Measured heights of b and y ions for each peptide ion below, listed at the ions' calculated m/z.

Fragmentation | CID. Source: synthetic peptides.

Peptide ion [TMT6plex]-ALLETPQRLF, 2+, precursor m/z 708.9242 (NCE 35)
[
| 279.170 | 3 | = y2;
| 301.207 | 39 | = b1;
| 414.291 | 44 | = b2;
| 435.271 | 3 | = y3;
| 527.375 | 35 | = b3;
| 558.824 | 3 | = y9^2;
| 563.330 | 5 | = y4;
| 569.843 | 35 | = b8^2;
| 626.385 | 65 | = b9^2;
| 656.418 | 100 | = b4;
| 660.383 | 29 | = y5;
| 757.466 | 45 | = b5;
| 761.430 | 58 | = y6;
| 890.473 | 18 | = y7;
| 982.577 | 6 | = b7;
| 1003.557 | 16 | = y8;
| 1116.641 | 10 | = y9
]

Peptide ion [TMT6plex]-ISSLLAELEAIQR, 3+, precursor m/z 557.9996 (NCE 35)
[
| 175.119 | 19 | = y1;
| 303.178 | 47 | = y2;
| 308.674 | 17 | = y5^2;
| 343.254 | 8 | = b1;
| 365.216 | 14 | = y6^2;
| 416.262 | 78 | = y3;
| 429.738 | 14 | = y7^2;
| 430.286 | 11 | = b2;
| 465.256 | 28 | = y8^2;
| 487.299 | 75 | = y4;
| 517.318 | 25 | = b3;
| 521.798 | 44 | = y9^2;
| 578.340 | 6 | = y10^2;
| 616.341 | 100 | = y5;
| 630.402 | 22 | = b4;
| 665.372 | 6 | = y12^2;
| 729.425 | 36 | = y6;
| 743.486 | 31 | = b5;
| 814.524 | 28 | = b6;
| 858.468 | 17 | = y7;
| 929.505 | 3 | = y8;
| 943.566 | 33 | = b7
]

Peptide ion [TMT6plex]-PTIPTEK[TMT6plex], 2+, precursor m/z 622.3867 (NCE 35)
[
| 376.276 | 17 | = y1;
| 428.271 | 23 | = b2;
| 505.318 | 4 | = y2;
| 541.355 | 42 | = b3;
| 606.366 | 4 | = y3;
| 703.419 | 100 | = y4;
| 739.455 | 4 | = b5;
| 816.503 | 8 | = y5;
| 868.498 | 11 | = b6;
| 917.551 | 4 | = y6
]

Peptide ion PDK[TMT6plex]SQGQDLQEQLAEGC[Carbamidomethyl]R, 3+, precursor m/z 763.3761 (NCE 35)
[
| 329.192 | 2 | = b4^2;
| 335.150 | 2 | = y2;
| 392.171 | 17 | = y3;
| 393.221 | 7 | = b5^2;
| 485.761 | 7 | = b7^2;
| 521.214 | 17 | = y4;
| 543.275 | 24 | = b8^2;
| 545.751 | 4 | = y9^2;
| 570.345 | 11 | = b3;
| 592.251 | 26 | = y5;
| 599.817 | 7 | = b9^2;
| 602.293 | 2 | = y10^2;
| 657.377 | 9 | = b4;
| 659.806 | 4 | = y11^2;
| 663.846 | 19 | = b10^2;
| 705.335 | 24 | = y6;
| 723.836 | 13 | = y12^2;
| 728.367 | 100 | = b11^2;
| 752.346 | 17 | = y13^2;
| 785.435 | 9 | = b5;
| 792.397 | 11 | = b12^2;
| 816.376 | 6 | = y14^2;
| 833.393 | 17 | = y7;
| 842.457 | 9 | = b6;
| 848.939 | 17 | = b13^2;
| 859.892 | 4 | = y15^2;
| 884.457 | 11 | = b14^2;
| 948.979 | 13 | = b15^2;
| 962.436 | 22 | = y8;
| 970.516 | 4 | = b7;
| 977.489 | 2 | = b16^2;
| 1057.505 | 13 | = b17^2;
| 1085.542 | 4 | = b8;
| 1090.495 | 13 | = y9;
| 1198.627 | 6 | = b9;
| 1203.579 | 7 | = y10;
| 1318.606 | 4 | = y11;
| 1503.686 | 2 | = y13
]

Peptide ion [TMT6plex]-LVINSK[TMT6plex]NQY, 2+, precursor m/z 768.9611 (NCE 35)
[
| 343.254 | 43 | = b1;
| 442.323 | 51 | = b2;
| 548.303 | 2 | = y7^2;
| 555.407 | 28 | = b3;
| 557.373 | 20 | = b6^2;
| 614.395 | 36 | = b7^2;
| 669.450 | 21 | = b4;
| 678.424 | 100 | = b8^2;
| 756.482 | 5 | = b5;
| 781.441 | 8 | = y4;
| 868.473 | 22 | = y5;
| 982.516 | 53 | = y6;
| 1095.600 | 56 | = y7;
| 1113.740 | 4 | = b6;
| 1194.668 | 48 | = y8;
| 1227.782 | 2 | = b7
]